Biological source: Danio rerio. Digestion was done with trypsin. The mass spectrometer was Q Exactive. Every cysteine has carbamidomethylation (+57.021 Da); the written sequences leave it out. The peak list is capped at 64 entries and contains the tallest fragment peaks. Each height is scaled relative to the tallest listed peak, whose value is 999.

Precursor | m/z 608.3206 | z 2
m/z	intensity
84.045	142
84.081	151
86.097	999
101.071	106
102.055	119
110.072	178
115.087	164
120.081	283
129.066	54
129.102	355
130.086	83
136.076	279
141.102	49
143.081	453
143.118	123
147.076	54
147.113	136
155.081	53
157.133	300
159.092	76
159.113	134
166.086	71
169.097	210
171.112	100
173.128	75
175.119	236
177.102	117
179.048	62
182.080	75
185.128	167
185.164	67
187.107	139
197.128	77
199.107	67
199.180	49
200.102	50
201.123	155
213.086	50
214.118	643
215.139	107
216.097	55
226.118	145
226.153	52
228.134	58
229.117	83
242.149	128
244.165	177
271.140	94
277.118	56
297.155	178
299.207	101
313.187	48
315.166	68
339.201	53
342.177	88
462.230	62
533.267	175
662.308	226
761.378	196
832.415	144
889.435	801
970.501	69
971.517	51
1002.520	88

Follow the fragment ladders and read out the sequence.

Precursor neutral mass is 1214.627 Da (m/z 608.3206, charge state 2+).

y ions, from the C-terminus, starting at water plus a proton (19.018):
y1 175.119: +156.101 = R
y 462.230: +287.111 = a gap that may be T + W (this step gives no order)
y 533.267: +71.037 = A
y 662.308: +129.041 = E
y 761.378: +99.070 = V
y 832.415: +71.037 = A
y 889.435: +57.020 = G
y 1002.520: +113.085 = L/I
Interval from the last y ion to the full peptide (MH+): 213.11 = a gap that may be G + R, or N + V (this step gives no order)

b ions: N-terminus first, starting mass one proton (1.007):
b2 143.081: +142.074 = a mass that would fit A + A
b3 214.118: +71.037 = A

That gives {142.074}ALGAVEA{287.111}R; these steps do not settle the rest. L is written for L/I.

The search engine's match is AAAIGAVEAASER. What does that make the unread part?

142.074: AA, 142.074 by calculation
287.111: ASE, 287.112 by calculation
Its calculated mass is 1214.626 Da, and the precursor gives 1214.627.

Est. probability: 0.99
Annotated peaks:
- immonium E-H2O, 84.045
- immonium L/I, 86.097
- internal GA-CO, 101.071
- immonium E, 102.055
- a2, 115.087
- internal GA, 129.066
- b2, 143.081
- internal IG-CO, 143.118
- internal AI-CO, 157.133
- internal IG, 171.112
- y1, 175.119
- internal AI, 185.128
- internal VE-CO, 201.123
- b3, 214.118
- internal GAV, 228.134
- internal VE, 229.117
- internal AIG, 242.149
- internal AAIG, 313.187
- y4, 462.230
- y5, 533.267
- y6, 662.308
- y7, 761.378
- y8, 832.415
- y9, 889.435
- y10, 1002.520